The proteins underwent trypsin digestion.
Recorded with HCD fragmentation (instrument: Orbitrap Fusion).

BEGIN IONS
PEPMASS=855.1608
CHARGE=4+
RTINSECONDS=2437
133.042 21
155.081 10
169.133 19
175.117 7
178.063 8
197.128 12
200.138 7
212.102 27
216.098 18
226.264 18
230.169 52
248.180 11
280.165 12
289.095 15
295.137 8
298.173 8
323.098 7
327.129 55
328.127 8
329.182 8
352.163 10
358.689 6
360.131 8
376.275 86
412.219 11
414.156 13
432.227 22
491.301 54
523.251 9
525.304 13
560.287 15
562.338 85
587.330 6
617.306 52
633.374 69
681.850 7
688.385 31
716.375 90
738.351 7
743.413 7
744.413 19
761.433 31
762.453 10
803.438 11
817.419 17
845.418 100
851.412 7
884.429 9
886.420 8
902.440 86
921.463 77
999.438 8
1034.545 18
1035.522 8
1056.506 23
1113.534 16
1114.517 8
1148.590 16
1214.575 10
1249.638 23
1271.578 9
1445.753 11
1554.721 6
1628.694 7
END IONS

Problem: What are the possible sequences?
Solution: [TMT6plex]-SDQGVEGPGGTGGSGSSPNDPVTNIC[Carbamidomethyl]QAADK[TMT6plex]
Est. probability: 99%

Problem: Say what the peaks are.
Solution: y1 376.275, y2 491.301, y3 562.338, y4 633.374, y5 761.433, y6 921.463, y7 1034.545, y8 1148.590, y9 1249.638, y11 1445.753, b2 432.227, b3 560.287, b4 617.306, b5 716.375, b6 845.418, b7 902.440, b9 1056.506, b10 1113.534, b11 1214.575, y5-NH3 744.413, b7-H2O 884.429, a5 688.385, a6 817.419, internal GP 155.081, internal PV-CO 169.133, internal PV 197.128, internal PN 212.102, internal TN 216.098, internal PVT-H2O 280.165, internal C[Carbamidomethyl]Q 289.095, internal PVT 298.173, internal PND 327.129, internal TNI 329.182, internal C[Carbamidomethyl]QA 360.131, internal PVTN 412.219, internal PNDPV 523.251, internal PVTNI 525.304, imm. C(cam) 133.042, cleaved tag 230.169